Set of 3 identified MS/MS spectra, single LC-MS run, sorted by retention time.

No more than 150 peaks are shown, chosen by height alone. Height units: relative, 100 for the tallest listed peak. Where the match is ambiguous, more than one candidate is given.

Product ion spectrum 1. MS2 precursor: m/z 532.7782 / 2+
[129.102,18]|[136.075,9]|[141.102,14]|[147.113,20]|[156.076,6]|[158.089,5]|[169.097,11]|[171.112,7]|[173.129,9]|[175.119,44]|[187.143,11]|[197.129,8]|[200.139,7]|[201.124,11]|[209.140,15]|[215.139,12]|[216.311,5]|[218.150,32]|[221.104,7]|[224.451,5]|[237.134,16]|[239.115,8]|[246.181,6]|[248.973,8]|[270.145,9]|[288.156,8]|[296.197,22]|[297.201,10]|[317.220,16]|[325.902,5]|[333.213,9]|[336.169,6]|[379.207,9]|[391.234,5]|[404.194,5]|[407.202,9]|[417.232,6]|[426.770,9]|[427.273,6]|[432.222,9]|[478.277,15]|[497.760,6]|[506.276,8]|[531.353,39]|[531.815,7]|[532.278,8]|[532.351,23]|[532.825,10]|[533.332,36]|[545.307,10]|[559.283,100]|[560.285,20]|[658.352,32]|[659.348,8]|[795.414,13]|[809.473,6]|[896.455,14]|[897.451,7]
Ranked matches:
1) APTHVPTADR (high, 99%)
Elemental formula: C45H73N15O15 | Precursor error: +0.7 ppm
Assigned peaks:
m/z 141.102: a(2)
m/z 169.097: b(2)
m/z 175.119: y(1)
m/z 197.129: internal-VP
m/z 209.140: internal-HV-CO
m/z 221.104: internal-TH-H2O
m/z 237.134: internal-HV
m/z 239.115: internal-TH
m/z 270.145: b(3)
m/z 336.169: internal-PTH
m/z 379.207: b(8)-H2O(2+)
m/z 407.202: b(4)
m/z 478.277: a(5)
m/z 506.276: b(5)
m/z 559.283: y(5)
m/z 560.285: y(5)+i
m/z 658.352: y(6)
m/z 795.414: y(7)
m/z 896.455: y(8)
m/z 897.451: y(8)+i

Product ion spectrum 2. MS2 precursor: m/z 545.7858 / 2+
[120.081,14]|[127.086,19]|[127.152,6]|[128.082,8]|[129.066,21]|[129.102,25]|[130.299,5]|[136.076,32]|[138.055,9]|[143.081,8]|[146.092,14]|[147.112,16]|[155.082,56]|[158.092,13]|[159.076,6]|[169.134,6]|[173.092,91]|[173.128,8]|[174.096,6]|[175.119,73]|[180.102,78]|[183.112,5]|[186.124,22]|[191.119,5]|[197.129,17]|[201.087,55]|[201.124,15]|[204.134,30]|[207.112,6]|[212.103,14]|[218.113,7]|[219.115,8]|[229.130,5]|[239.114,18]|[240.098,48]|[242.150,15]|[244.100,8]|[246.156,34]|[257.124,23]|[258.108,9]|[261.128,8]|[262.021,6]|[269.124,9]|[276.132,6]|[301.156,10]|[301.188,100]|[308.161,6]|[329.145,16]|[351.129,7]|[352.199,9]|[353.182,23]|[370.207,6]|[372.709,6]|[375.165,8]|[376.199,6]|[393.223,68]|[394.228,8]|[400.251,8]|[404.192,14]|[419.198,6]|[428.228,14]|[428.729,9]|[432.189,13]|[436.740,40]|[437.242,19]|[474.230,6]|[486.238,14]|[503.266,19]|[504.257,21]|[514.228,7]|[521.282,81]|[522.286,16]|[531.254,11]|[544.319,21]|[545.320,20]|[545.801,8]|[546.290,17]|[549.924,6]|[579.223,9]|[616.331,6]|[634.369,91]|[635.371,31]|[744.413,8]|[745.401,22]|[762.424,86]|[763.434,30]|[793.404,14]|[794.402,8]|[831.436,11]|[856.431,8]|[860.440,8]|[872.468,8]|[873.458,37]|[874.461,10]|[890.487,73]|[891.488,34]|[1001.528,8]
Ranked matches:
1) AEQQLQFAR (high, 99%)
Elemental formula: C47H75N15O15 | Precursor error: +0.3 ppm
Assigned peaks:
m/z 120.081: imm(F)
m/z 158.092: y(1)-NH3
m/z 173.092: a(2)
m/z 174.096: a(2)+i
m/z 175.119: y(1)
m/z 191.119: internal-FA-CO
m/z 201.087: b(2)
m/z 219.115: internal-FA
m/z 229.130: y(2)-NH3
m/z 240.098: internal-EQ-H2O
m/z 242.150: internal-QL
m/z 246.156: y(2)
m/z 257.124: internal-QQ
m/z 258.108: internal-EQ
m/z 276.132: internal-QF
m/z 329.145: b(3)
m/z 370.207: internal-QQL
m/z 376.199: y(3)-NH3
m/z 393.223: y(3)
m/z 394.228: y(3)+i
m/z 504.257: y(4)-NH3
m/z 521.282: y(4)
m/z 522.286: y(4)+i
m/z 634.369: y(5)
m/z 635.371: y(5)+i
m/z 745.401: y(6)-NH3
m/z 762.424: y(6)
m/z 763.434: y(6)+i
m/z 873.458: y(7)-NH3
m/z 874.461: y(7)-NH3+i
m/z 890.487: y(7)
m/z 891.488: y(7)+i

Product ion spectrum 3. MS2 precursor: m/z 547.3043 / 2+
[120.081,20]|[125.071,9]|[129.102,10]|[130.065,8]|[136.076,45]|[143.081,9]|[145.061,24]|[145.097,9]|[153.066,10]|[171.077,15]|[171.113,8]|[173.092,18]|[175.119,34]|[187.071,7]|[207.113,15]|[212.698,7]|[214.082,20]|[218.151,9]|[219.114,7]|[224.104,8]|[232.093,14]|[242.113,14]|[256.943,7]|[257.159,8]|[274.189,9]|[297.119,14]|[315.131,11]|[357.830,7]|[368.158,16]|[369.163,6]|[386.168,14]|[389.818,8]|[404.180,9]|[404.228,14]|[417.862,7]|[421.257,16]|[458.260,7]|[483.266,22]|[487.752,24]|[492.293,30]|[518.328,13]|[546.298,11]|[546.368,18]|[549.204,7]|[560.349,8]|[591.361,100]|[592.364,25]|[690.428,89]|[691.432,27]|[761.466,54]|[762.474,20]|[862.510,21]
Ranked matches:
1) SGSTAVVAFVR (high, 99%)
Elemental formula: C48H80N14O15 | Precursor error: +1.2 ppm
Assigned peaks:
m/z 120.081: imm(F)
m/z 145.061: b(2)
m/z 145.097: internal-TA-CO
m/z 171.113: internal-AV
m/z 173.092: internal-TA
m/z 175.119: y(1)
m/z 214.082: b(3)-H2O
m/z 219.114: internal-AF
m/z 232.093: b(3)
m/z 257.159: y(2)-NH3
m/z 274.189: y(2)
m/z 315.131: b(4)-H2O
m/z 386.168: b(5)-H2O
m/z 404.180: b(5)
m/z 404.228: y(3)-NH3
m/z 421.257: y(3)
m/z 492.293: y(4)
m/z 591.361: y(5)
m/z 592.364: y(5)+i
m/z 690.428: y(6)
m/z 691.432: y(6)+i
m/z 761.466: y(7)
m/z 762.474: y(7)+i
m/z 862.510: y(8)

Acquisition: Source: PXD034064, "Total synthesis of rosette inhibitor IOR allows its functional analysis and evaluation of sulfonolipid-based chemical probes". Digested with trypsin.